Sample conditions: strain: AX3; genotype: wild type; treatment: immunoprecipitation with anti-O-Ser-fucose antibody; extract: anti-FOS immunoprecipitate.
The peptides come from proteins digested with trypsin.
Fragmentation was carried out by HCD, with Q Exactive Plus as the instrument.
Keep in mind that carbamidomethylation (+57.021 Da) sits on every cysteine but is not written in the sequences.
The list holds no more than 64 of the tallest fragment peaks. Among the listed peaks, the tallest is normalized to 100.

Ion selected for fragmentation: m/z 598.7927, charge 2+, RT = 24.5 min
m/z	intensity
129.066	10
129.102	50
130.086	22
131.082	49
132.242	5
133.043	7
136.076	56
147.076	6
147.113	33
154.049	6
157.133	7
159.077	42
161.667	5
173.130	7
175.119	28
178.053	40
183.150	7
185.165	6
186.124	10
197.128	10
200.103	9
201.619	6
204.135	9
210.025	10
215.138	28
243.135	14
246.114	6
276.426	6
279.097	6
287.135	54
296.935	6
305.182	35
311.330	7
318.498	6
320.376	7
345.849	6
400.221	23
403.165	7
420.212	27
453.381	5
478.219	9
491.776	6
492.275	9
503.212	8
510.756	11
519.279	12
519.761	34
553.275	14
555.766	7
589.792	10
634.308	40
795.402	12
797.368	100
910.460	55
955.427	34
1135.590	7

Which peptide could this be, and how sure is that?
SAQIYDVDTGK [very strong]

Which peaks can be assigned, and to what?
797.37 y7
136.08 imm Y
910.46 y8
287.14 b3
129.10 y1-H2O
131.08 a2
159.08 b2
634.31 y6
305.18 y3
519.76 y9++
147.11 y1
420.21 y4
400.22 b4
130.09 y1-NH3
519.28 y5
510.76 y9-H2O++
186.12 y2-H2O
589.79 prec-H2O++
204.14 y2
200.10 AQ internal
279.10 YD internal

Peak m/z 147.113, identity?
That peak, m/z 147.113, is y1: the last residue (K), charge 1+.

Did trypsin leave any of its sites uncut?
There are none.

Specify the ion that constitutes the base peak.
m/z 797.368 is assigned as y7, that is, the last 7 residues (YDVDTGK), charge 1+.

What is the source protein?
General transcriptional corepressor tupA (tupA, O76734), residues 303 to 313.